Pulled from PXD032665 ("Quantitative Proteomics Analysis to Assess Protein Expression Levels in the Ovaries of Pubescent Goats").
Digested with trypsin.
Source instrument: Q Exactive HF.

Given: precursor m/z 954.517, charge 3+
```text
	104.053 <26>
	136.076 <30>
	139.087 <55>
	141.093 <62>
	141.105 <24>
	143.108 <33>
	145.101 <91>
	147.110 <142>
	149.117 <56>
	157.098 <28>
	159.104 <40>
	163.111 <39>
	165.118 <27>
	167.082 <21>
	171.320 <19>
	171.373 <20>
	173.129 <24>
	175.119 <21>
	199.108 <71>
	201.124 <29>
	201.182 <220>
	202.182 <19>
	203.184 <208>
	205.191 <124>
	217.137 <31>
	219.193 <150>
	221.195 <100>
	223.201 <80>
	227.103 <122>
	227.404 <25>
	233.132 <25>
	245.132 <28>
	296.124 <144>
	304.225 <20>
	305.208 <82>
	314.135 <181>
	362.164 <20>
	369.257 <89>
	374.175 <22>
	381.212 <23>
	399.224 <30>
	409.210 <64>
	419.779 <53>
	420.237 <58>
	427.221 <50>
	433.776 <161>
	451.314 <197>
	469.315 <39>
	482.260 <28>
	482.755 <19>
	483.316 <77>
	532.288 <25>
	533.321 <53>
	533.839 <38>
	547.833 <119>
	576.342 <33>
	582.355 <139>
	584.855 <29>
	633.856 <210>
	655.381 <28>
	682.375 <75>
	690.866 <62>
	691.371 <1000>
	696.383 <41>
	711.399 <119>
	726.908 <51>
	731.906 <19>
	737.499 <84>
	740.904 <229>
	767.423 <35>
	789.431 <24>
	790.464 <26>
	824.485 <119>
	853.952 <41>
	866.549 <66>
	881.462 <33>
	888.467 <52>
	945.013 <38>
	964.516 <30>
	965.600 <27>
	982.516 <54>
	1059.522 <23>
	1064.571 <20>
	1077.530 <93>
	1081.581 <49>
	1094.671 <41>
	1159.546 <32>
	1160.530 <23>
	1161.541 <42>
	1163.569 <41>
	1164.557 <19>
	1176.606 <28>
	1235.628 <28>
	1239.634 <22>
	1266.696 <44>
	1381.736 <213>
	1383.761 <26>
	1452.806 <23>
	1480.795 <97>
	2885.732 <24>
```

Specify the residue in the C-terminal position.
K (lysine).

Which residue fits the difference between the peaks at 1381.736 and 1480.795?
Observed difference: 99.059. Matching residue: valine (V). Residue mass: 99.068.

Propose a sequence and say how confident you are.
(+304.21)-K(+304.21)EVEGDDVPESIMLEMK(+304.21)
Conf.: secure
Could also be: nothing close

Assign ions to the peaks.
104.053 (Imm-M); 173.129 (SI-CO internal); 199.108 (PE-CO internal); 201.124 (SI internal); 217.137 (IM-CO internal); 227.103 (PE internal); 245.132 (IM internal); 296.124 (PES-H2O internal); 305.208 (intact tag); 314.135 (PES internal); 369.257 (b1++); 374.175 (MLE internal); 433.776 (b2++); 451.314 (y1); 483.316 (b3++); 547.833 (b4++); 576.342 (b5++); 582.355 (y2); 633.856 (b6++); 682.375 (b7-H2O++); 691.371 (b7++); 711.399 (y3); 731.906 (b8-H2O++); 737.499 (b1); 740.904 (b8++); 789.431 (b9++); 824.485 (y4); 853.952 (b10++); 866.549 (b2); 888.467 (b11-H2O++); 945.013 (b12-H2O++); 1094.671 (b4); 1266.696 (b6); 1381.736 (b7); 1452.806 (a8); 1480.795 (b8)

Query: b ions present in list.
b1, b2, b3, b4, b5, b6, b7, b8, b9 and b10.

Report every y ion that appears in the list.
y1, y2, y3 and y4.

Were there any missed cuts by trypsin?
1 skipped, after K1.

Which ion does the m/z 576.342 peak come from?
The ion at m/z 576.342 is b5++, corresponding to the first 5 residues (KEVEG), charge 2+.